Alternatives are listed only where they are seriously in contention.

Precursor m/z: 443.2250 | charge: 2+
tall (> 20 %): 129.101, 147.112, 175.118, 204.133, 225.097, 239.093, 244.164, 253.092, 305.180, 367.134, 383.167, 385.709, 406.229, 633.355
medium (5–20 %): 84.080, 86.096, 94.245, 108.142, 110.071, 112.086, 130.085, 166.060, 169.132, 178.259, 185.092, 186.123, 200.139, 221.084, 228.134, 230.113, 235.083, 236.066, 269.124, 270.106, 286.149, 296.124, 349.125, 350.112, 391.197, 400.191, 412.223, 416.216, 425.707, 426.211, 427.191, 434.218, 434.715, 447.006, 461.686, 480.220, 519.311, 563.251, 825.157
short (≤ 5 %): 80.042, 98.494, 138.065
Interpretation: DHNITTGK (99%)
Modified residues: none | Elemental formula: C36H60N12O14 | Calculated monoisotopic mass: 884.4352 Da | Mass error: +0.3 ppm | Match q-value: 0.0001 | Precursor neutral mass: 884.435 Da | Residues whose order the peaks leave open: none
Peak assignments: [(147.11, "y(1)"), (204.13, "y(2)"), (305.18, "y(3)"), (406.23, "y(4)"), (519.31, "y(5)"), (633.36, "y(6)"), (385.71, "y(7)++"), (253.09, "b(2)"), (367.13, "b(3)"), (480.22, "b(4)"), (129.10, "y(1)-H2O"), (130.09, "y(1)-NH3"), (186.12, "y(2)-H2O"), (235.08, "b(2)-H2O"), (349.13, "b(3)-H2O"), (350.11, "b(3)-NH3"), (563.25, "b(5)-H2O"), (225.10, "a(2)"), (434.22, "precursor-H2O++"), (434.72, "precursor-NH3++"), (200.14, "internal NI-CO"), (228.13, "internal NI"), (84.08, "K-NH3 immonium"), (86.10, "L/I immonium"), (110.07, "H immonium")]

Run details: enzyme=trypsin. The fragmentation method was HCD.